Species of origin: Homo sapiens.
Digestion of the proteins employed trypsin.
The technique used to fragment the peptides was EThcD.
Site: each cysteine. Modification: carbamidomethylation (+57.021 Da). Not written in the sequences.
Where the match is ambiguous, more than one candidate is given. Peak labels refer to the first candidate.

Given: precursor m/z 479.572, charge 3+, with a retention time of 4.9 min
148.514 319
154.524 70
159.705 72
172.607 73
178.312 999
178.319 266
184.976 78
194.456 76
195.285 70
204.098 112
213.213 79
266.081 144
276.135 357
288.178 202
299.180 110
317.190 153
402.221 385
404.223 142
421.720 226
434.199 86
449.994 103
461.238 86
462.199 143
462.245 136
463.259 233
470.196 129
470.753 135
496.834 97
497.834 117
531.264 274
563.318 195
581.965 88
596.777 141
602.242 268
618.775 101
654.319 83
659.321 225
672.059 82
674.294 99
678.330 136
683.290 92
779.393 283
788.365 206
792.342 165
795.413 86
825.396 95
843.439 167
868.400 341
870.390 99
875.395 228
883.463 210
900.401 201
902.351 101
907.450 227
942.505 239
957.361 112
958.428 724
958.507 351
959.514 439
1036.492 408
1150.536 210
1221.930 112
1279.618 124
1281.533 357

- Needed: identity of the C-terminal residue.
  It is arginine (R).

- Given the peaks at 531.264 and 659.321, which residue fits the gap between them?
  The gap equals 128.057 and corresponds to glutamine (Q), which has a residue mass of 128.059.

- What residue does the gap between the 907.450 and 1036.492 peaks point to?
  The match is glutamate (E): gap 129.042, residue mass 129.043.

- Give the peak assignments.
  288.178: c2+
402.221: c3+
531.264: c4+
563.318: z5+
659.321: c5+
779.393: z7+
788.365: c6+
795.413: y7+
875.395: c7+
907.450: z8+
1036.492: z9+
1150.536: z10+
1279.618: c11+

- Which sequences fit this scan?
  NRNEQESAVHPR
Chance of being right: 99%

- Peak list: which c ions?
  c2, c3, c4, c5, c6, c7 and c11.